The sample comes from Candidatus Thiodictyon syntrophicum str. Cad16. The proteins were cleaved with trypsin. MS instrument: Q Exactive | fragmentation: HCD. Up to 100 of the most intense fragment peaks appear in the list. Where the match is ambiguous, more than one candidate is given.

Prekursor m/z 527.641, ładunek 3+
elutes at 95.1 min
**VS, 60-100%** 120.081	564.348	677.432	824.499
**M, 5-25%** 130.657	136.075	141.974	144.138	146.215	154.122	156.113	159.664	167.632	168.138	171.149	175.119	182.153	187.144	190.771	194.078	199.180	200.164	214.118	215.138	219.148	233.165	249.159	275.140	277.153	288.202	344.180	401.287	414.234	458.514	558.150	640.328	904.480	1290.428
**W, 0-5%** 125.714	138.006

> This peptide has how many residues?
A total of 13 residues.

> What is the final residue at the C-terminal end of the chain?
The residue is arginine (R).

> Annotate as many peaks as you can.
y1+ +R (175.119), y2+ +I (288.202), y3+ +L (401.287), y4+ +Y (564.348), y5+ +L (677.432), y6+ +F (824.499), b2+ +IT (215.138), b3+ +E (344.180), b8+ (904.480), b6-H2O+ (640.328), a2+ (187.144), internal-NV (214.118), internal-LY-CO (249.159), internal-LY (277.153), internal-ISNV (414.234), Imm-F (120.081), Imm-Y (136.075)

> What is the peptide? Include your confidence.
ITEISNVFLYLIR
Confidence: very strong, 99%
Runners-up: none

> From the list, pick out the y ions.
y1, y2, y3, y4, y5 and y6.

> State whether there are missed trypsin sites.
No site was missed.

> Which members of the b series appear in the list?
b2, b3 and b8.